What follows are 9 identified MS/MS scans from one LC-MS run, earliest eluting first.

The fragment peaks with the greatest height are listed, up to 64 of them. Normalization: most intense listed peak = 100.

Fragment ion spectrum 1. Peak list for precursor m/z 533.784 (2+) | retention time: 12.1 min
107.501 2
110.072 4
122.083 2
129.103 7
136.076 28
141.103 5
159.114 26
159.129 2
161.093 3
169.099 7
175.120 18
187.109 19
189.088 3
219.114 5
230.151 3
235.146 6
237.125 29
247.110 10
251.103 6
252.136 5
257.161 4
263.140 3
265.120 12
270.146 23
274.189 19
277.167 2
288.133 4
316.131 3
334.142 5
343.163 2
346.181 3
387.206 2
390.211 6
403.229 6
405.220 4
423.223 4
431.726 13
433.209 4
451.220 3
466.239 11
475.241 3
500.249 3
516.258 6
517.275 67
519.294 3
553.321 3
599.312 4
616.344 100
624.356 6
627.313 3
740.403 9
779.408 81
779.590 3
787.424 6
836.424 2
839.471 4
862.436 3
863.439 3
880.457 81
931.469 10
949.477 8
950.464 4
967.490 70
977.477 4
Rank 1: VSTYVNEVR
Reliability: firm, 99%
Also possible: none close
Elemental formula: C46H75N13O16
Share of listed intensity explained: 82%
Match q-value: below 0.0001
Species: Acididesulfobacillus acetoxydans
Matched peaks: y5 at 616.344, y7 at 880.457, y6 at 779.408, y8 at 967.490, y4 at 517.275, internal TY-CO at 237.125, imm Y at 136.076, a2 at 159.114, b3-H2O at 270.146, y2 at 274.189, b2 at 187.109, y1 at 175.120, y7-H2O^2 at 431.726, internal TY at 265.120, internal TY-H2O at 247.110, y8-H2O at 949.477, b2-H2O at 169.099, y6^2 at 390.211, y3 at 403.229, internal YV-CO at 235.146, b4-H2O at 433.209, y8-NH3 at 950.464, a4 at 423.223, y5-NH3 at 599.312, y2-NH3 at 257.161, internal ST at 189.088, y4-NH3 at 500.249, y8-H2O^2 at 475.241, internal YV at 263.140, internal ST-CO at 161.093, b4 at 451.220, internal VNE at 343.163

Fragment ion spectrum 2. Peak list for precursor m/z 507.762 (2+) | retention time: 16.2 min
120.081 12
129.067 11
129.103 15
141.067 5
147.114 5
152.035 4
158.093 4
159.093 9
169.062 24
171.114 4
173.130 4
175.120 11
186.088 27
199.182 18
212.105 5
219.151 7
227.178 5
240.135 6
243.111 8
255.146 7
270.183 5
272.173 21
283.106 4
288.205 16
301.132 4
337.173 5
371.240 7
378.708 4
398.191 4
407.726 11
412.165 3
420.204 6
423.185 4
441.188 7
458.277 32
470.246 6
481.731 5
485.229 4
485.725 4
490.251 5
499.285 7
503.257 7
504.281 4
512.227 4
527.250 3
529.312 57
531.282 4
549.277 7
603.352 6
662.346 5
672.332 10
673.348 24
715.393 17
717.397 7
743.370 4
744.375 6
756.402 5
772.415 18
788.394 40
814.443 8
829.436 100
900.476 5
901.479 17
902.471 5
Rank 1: GQGGWASVPR
Reliability: firm, 99%
Also possible: none close
Elemental formula: C44H67N15O13
Share of listed intensity explained: 50%
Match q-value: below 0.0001
Species: Acididesulfobacillus acetoxydans
Matched peaks: y8 at 829.436, y5 at 529.312, y4 at 458.277, b2 at 186.088, b2-NH3 at 169.062, y2 at 272.173, y7 at 772.415, y6 at 715.393, y1 at 175.120, imm W at 159.093, b3 at 243.111, y2-NH3 at 255.146, y3 at 371.240, y9-H2O^2 at 470.246, b4-NH3 at 283.106, internal GGW at 301.132, a2 at 158.093

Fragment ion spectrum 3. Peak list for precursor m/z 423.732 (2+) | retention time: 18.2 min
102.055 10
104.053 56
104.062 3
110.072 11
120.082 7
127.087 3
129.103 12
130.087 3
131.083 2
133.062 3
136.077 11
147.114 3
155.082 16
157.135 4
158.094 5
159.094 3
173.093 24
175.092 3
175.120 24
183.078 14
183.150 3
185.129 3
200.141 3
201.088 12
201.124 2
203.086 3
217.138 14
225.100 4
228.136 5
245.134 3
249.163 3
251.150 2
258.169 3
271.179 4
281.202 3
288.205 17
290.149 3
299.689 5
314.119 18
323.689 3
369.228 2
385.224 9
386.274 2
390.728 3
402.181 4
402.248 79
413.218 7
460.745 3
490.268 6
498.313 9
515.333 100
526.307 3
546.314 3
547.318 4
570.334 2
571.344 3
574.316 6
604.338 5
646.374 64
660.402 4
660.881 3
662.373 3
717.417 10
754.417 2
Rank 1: EAMLNLR
Reliability: firm, 99%
Also possible: none close
Elemental formula: C35H63N11O11S
Share of listed intensity explained: 72%
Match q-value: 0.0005
Species: Acididesulfobacillus acetoxydans
Matched peaks: y4 at 515.333, y3 at 402.248, y5 at 646.374, imm M at 104.053, a2 at 173.093, y1 at 175.120, b3-H2O at 314.119, y2 at 288.205, internal ML-CO at 217.138, b2-H2O at 183.078, b2 at 201.088, a1 at 102.055, y6 at 717.417, y3-NH3 at 385.224, y1-NH3 at 158.094, internal LN at 228.136, y2-NH3 at 271.179, internal ML at 245.134, internal AM-CO at 175.092, y5^2 at 323.689, internal AM at 203.086, y4^2 at 258.169, internal LN-CO at 200.141

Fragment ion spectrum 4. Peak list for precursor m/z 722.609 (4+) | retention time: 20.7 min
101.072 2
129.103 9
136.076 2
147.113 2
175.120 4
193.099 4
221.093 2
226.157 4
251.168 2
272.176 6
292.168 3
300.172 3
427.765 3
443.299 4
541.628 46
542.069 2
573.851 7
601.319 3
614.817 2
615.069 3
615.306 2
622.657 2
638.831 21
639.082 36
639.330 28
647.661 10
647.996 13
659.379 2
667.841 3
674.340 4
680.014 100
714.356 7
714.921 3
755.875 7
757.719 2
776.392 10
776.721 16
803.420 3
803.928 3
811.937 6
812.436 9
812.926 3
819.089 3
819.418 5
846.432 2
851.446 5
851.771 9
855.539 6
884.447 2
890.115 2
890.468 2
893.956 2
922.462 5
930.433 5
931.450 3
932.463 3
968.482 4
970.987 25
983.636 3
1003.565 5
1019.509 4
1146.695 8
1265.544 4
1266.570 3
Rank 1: GYDPKGEFQGADPEQEREPLREALR
Reliability: good, 90%
Also possible: none close
Elemental formula: C124H191N37O43
Share of listed intensity explained: 43%
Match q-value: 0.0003
Species: Acididesulfobacillus acetoxydans
Matched peaks: y13^3 at 541.628, y22^4+i at 639.082, y22^4+2i at 639.330, y22^4 at 638.831, y20^3+i at 776.721, y20^3 at 776.392, y13^2+i at 812.436, y18^3 at 714.356, y13^2 at 811.937, y22^3 at 851.446, y21^3+i at 819.418, a2 at 193.099, y1 at 175.120, b12 at 1265.544, y7^2 at 427.765, y13-NH3^2+i at 803.928, y13-NH3^2 at 803.420, y21^3 at 819.089, b2 at 221.093, y16^3 at 622.657, imm Y at 136.076, imm Q at 101.072

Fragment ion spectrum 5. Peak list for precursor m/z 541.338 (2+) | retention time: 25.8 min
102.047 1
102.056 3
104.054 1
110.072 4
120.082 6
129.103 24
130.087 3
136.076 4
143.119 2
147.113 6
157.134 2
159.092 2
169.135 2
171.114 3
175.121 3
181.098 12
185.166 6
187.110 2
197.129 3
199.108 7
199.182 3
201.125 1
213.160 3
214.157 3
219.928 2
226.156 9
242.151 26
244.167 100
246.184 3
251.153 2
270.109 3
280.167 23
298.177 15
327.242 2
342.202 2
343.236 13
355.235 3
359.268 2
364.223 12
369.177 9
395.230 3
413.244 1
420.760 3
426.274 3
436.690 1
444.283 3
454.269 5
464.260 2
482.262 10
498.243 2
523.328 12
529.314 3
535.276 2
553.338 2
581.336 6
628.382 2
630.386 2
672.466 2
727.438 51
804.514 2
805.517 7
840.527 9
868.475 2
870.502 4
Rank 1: AGILPGDVIVK
Reliability: firm, 99%
Also possible: none close
Elemental formula: C50H88N12O14
Share of listed intensity explained: 38%
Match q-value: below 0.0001
Species: Acididesulfobacillus acetoxydans
Matched peaks: y7 at 727.438, b3 at 242.151, y1-H2O at 129.103, y7^2 at 364.223, internal PGDVI at 482.262, internal PGDV at 369.177, y8 at 840.527, y1 at 147.113, internal PGDVIV at 581.336, y2 at 246.184, a3 at 214.157, y1-NH3 at 130.087, y8^2 at 420.760, internal PGD at 270.109, b4 at 355.235, a4 at 327.242, y3 at 359.268, y6 at 630.386

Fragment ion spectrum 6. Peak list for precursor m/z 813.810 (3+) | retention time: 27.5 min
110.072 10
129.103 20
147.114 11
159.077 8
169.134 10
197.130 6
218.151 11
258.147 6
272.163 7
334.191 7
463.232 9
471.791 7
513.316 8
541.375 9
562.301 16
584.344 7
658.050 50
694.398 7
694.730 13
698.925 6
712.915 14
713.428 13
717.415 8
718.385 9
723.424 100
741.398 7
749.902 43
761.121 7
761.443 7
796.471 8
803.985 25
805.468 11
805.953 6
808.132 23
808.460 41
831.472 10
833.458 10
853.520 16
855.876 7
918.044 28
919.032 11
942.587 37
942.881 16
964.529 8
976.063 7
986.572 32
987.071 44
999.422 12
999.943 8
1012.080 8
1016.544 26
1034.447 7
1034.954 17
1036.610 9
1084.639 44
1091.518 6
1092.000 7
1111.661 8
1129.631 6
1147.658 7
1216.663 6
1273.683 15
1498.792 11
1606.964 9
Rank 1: TGIPVHEVPLEEALKREPLLAK
Reliability: good, 90%
Also possible: none close
Elemental formula: C111H187N29O32
Share of listed intensity explained: 51%
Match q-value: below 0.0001
Species: Acididesulfobacillus acetoxydans
Matched peaks: y19^3 at 723.424, y17^2+i at 987.071, y19^2 at 1084.639, prec-NH3^3+i at 808.460, y17^2 at 986.572, y16^2 at 918.044, y14^2 at 803.985, prec-NH3^3 at 808.132, y1-H2O at 129.103, y15^2 at 853.520, internal PVHEV at 562.301, y1 at 147.114, y2 at 218.151, a8 at 805.468, imm H at 110.072, b8 at 833.458, y14 at 1606.964, internal PVHE at 463.232, y5 at 541.375, b2 at 159.077, b3 at 272.163, internal PVH at 334.191, y20^3 at 761.121
Further peaks fit a co-eluting peptide: KRLDSLTKPQGSLGQLEEIATR, 3+, precursor 814.13. Ions: b4 at 513.316, y9 at 1016.544, y10 at 1129.631, y11 at 1216.663, y12 at 1273.683, y14 at 1498.792

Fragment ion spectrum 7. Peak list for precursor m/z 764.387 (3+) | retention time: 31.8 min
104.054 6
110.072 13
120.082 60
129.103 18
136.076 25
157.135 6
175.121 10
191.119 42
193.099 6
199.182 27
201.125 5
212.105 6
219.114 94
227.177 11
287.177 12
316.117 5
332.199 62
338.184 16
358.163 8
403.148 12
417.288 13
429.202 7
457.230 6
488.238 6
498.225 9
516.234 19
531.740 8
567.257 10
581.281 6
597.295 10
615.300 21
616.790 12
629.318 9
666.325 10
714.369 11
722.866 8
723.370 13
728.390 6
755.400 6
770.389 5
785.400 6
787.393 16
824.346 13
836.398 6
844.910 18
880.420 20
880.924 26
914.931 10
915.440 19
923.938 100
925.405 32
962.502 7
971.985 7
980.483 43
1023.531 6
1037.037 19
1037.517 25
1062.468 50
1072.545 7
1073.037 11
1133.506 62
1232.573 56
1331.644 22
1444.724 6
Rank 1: FALISADELVVAHTNENEYR
Reliability: firm, 99%
Also possible: none close
Elemental formula: C101H155N27O34
Share of listed intensity explained: 78%
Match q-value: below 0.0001
Species: Acididesulfobacillus acetoxydans
Matched peaks: y16^2 at 923.938, b2 at 219.114, b3 at 332.199, y9 at 1133.506, imm F at 120.082, y10 at 1232.573, y8 at 1062.468, y17^2 at 980.483, a2 at 191.119, y7 at 925.405, internal LI-CO at 199.182, y15^2+i at 880.924, imm Y at 136.076, y11 at 1331.644, y15^2 at 880.420, y16-H2O^2+i at 915.440, y14^2 at 844.910, y2 at 338.184, y13^2 at 787.393, imm H at 110.072, y12^2+i at 723.370, internal SADE at 403.148, y10^2 at 616.790, internal LI at 227.177, y1 at 175.121, y16-H2O^2 at 914.931, y9^2 at 567.257, y11^2 at 666.325, internal DEL at 358.163, y12^2 at 722.866, y8^2 at 531.740, y19^2 at 1072.545, internal ADEL at 429.202, internal DELV at 457.230, y14-NH3^2 at 836.398, y12 at 1444.724, internal IS at 201.125, internal ADE at 316.117

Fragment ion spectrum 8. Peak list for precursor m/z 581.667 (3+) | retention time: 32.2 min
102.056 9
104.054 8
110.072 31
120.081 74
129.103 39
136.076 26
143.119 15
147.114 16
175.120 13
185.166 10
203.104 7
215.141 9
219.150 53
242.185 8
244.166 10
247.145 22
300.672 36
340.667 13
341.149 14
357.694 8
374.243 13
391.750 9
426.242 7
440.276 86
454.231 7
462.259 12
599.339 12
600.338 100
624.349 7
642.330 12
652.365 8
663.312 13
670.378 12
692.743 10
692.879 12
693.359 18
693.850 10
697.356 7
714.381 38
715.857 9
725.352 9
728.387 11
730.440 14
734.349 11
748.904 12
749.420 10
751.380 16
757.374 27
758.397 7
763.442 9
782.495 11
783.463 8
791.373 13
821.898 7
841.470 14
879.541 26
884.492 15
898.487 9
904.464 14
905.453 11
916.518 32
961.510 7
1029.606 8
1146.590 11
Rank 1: FVLKELEGLNPENLK
Reliability: firm, 99%
Also possible: none close
Elemental formula: C80H131N19O24
Share of listed intensity explained: 44%
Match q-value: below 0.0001
Species: Acididesulfobacillus acetoxydans
Matched peaks: y5 at 600.338, imm F at 120.081, a2 at 219.150, y1-H2O at 129.103, y6 at 714.381, y5^2 at 300.672, b8 at 916.518, b2 at 247.145, y1 at 147.114, y8 at 884.492, internal NPE at 341.149, y3 at 374.243, imm E at 102.056, y6^2 at 357.694, b9 at 1029.606, y2-H2O at 242.185, y6-NH3 at 697.356, internal LNPE at 454.231

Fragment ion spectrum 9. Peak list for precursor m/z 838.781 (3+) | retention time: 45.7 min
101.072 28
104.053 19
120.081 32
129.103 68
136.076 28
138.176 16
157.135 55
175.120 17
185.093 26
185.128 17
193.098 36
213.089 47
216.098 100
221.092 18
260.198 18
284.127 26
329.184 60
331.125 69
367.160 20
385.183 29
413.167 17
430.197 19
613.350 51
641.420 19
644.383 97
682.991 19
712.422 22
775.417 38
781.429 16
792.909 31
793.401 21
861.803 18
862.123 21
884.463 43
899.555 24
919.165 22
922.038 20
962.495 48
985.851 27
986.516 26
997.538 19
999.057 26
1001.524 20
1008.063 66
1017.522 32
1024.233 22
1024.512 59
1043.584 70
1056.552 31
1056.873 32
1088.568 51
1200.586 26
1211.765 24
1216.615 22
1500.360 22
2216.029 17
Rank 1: SQILVNAGISMLAQANQMPGMVLK
Reliability: good, 90%
Also possible: none close
Elemental formula: C108H188N30O32S3
Share of listed intensity explained: 30%
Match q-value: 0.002
Species: Acididesulfobacillus acetoxydans
Matched peaks: b2 at 216.098, y6 at 644.383, y1-H2O at 129.103, b3 at 329.184, y10 at 1088.568, y7 at 775.417, y9 at 1017.522, internal AQAN at 385.183, imm Q at 101.072, y11 at 1216.615, imm M at 104.053, y2 at 260.198

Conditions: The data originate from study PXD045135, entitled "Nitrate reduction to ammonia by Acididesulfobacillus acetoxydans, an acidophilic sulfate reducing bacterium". In terms of species, the sample is from Acididesulfobacillus acetoxydans. Conditions of this sample: strain: DSM 29876; material: cells; medium: anoxic basal medium with glycerol and yeast extract; time: mid-exponential phase; treatment: nitrate as electron acceptor (20 mM nitrate). Protein digestion was performed with trypsin. Fragment spectra were generated by HCD and measured on Orbitrap Exploris 480.